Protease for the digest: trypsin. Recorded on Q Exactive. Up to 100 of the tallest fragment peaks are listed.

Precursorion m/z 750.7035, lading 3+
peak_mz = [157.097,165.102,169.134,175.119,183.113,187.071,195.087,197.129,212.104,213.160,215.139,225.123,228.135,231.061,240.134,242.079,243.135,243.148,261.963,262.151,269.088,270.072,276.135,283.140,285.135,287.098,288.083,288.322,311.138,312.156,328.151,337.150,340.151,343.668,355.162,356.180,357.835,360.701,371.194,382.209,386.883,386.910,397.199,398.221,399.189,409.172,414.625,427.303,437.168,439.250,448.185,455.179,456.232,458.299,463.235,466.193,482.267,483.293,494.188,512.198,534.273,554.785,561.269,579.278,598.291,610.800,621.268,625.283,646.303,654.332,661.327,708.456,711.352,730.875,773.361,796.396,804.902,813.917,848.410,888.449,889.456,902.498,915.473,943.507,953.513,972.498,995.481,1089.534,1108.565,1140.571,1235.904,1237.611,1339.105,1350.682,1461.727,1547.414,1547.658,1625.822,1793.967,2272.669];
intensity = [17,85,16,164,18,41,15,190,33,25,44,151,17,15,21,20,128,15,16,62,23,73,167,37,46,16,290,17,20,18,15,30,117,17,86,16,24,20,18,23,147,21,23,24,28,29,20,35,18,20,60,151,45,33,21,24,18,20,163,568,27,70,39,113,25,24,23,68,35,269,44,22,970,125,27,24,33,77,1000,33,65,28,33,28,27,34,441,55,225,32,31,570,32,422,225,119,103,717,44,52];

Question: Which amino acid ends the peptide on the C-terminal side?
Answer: Arginine (R).

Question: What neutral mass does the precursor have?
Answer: Evaluating 3 × (m/z − 1.00728) gives 2249.089 Da.

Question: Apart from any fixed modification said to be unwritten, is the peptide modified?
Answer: Affirmative: cyclisation to pyroglutamate on the N-terminus.

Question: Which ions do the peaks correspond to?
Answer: {"y1 +R": 175.119, "y4 +GSH": 456.232, "y6 +PT": 654.332, "y7 +G": 711.352, "y7++": 356.180, "y8 +H": 848.410, "y9 +F": 995.481, "y10 +L": 1108.565, "y10++": 554.785, "y11 +E": 1237.611, "y12 +L": 1350.682, "y14 +FQ": 1625.822, "b2 +[-17.0265]-QL": 225.123, "b3 +D": 340.151, "b4 +D": 455.179, "b5 +G": 512.198, "b6 +L": 625.283, "y11-NH3++": 610.800, "y13-NH3": 1461.727, "y13-H2O++": 730.875, "y14-NH3++": 804.902, "y16-H2O++": 889.456, "b4-H2O": 437.168, "b5-H2O": 494.188, "a2": 197.129, "a3": 312.156, "int HG": 195.087, "int LE-CO": 215.139, "int DD": 231.061, "int LE": 243.135, "int FQ": 276.135, "int FH": 285.135, "int DDG": 288.083, "int QLE": 371.194, "int LFH": 398.221}

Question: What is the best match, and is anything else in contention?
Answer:
1. [-17.0265]-QLDDGLFQLELFHGPTGSHR | high, 99%

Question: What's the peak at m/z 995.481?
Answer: The peak at m/z 995.481 is the ion y9, which here means the last 9 residues (FHGPTGSHR), charge 1+.